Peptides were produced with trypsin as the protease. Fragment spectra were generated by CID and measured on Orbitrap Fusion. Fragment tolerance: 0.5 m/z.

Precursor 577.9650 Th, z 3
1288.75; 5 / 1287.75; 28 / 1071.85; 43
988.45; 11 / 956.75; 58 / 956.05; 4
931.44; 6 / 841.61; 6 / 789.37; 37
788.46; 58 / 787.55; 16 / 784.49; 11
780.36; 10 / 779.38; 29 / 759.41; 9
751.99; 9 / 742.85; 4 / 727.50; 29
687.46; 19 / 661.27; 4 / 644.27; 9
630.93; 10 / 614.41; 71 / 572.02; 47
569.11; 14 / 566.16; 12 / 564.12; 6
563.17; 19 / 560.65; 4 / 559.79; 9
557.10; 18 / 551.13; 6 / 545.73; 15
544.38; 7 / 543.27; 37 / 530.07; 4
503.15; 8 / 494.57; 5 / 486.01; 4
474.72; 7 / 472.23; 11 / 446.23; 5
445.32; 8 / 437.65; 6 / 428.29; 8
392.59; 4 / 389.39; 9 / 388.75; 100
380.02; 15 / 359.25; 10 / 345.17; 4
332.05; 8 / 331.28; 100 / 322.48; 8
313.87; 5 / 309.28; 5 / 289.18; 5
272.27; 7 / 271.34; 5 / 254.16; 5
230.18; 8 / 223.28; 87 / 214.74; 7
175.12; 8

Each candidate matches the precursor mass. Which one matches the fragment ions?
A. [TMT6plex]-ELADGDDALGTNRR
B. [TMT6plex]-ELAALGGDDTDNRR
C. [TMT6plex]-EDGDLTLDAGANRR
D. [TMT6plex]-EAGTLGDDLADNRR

Which one? B, [TMT6plex]-ELAALGGDDTDNRR. Matching b and y ions: 12 for A, 24 for B, 13 for C and 11 for D.

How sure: 0.99
Peak identities: 388.75 y6^2, 331.28 y2 or a1, 223.28 y3^2, 614.41 b4, 956.75 b8, 572.02 parent-18^3, 543.27 b3, 727.50 b5, 779.38 b13^2, 1287.75 b11, 687.46 y13^2, 988.45 y9-17, 472.23 b2, 784.49 b6, 630.93 y12^2, 359.25 b1, 759.41 y6-17, 644.27 b11^2 or y5-17, 559.79 y10^2, 428.29 y3-17, 503.15 y9^2, 175.12 y1, 445.32 y3, 474.72 y8^2, 544.38 b3 isotope, 931.44 y8-17, 841.61 b7, 1288.75 b11 isotope, 661.27 y5